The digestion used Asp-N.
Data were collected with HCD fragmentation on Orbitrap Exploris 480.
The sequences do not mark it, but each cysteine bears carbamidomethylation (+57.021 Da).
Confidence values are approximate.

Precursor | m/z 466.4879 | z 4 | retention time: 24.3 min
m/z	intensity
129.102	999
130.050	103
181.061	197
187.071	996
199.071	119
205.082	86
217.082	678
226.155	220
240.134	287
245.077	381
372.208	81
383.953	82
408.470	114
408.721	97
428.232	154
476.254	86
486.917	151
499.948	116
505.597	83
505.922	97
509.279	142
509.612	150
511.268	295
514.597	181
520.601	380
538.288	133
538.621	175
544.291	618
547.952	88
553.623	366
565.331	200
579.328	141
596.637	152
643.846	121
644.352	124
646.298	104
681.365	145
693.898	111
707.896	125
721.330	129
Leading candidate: DEEKPKKSSLCRTVEG
Confidence: 99%
Modifications: only the fixed ones
Elemental formula: C76H131N23O29S
Monoisotopic mass: 1861.9204 Da
Precursor error: +1.1 ppm
Share of listed intensity explained: 43%
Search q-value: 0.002
Observed mass: 1861.922 Da
Identified fragments: 205.082 [y2+] | 721.330 [y6+] | 681.365 [y12++] | 245.077 [b2+] | 428.232 [b7++] | 486.917 [b12+++] | 520.601 [b13+++] | 553.623 [b14+++] | 596.637 [b15+++] | 187.071 [y2-H2O+] | 217.082 [a2+] | 226.155 [internal-KP]